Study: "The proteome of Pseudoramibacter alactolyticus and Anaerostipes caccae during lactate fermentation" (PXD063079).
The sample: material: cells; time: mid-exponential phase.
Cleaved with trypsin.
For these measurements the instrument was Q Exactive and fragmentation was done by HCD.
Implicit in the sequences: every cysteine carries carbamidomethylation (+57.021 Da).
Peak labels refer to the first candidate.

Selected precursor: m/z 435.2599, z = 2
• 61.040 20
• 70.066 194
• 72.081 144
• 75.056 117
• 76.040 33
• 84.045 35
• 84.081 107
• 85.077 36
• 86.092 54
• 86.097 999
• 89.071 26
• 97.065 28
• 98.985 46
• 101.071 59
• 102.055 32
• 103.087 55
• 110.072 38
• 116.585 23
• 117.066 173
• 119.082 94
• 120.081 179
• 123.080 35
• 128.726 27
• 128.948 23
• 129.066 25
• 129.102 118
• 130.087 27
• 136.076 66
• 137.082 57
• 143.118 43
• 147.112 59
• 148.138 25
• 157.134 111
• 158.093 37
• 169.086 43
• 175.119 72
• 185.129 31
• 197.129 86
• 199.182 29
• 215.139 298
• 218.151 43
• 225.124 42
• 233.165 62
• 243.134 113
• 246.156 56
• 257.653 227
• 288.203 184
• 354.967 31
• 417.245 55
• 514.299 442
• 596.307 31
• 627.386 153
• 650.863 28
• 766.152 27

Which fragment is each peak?
175.119 = y(1) +R; 288.203 = y(2) +L; 417.245 = y(3) +E; 514.299 = y(4) +P; 257.653 = y(4)(2+); 627.386 = y(5) +L; 243.134 = b(2) +EI; 158.093 = y(1)-NH3; 225.124 = b(2)-H2O; 102.055 = a(1); 215.139 = a(2); 70.066 = immonium P; 84.045 = immonium E-H2O; 86.097 = immonium L/I

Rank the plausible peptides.
EILPELR
Match confidence: good, 95%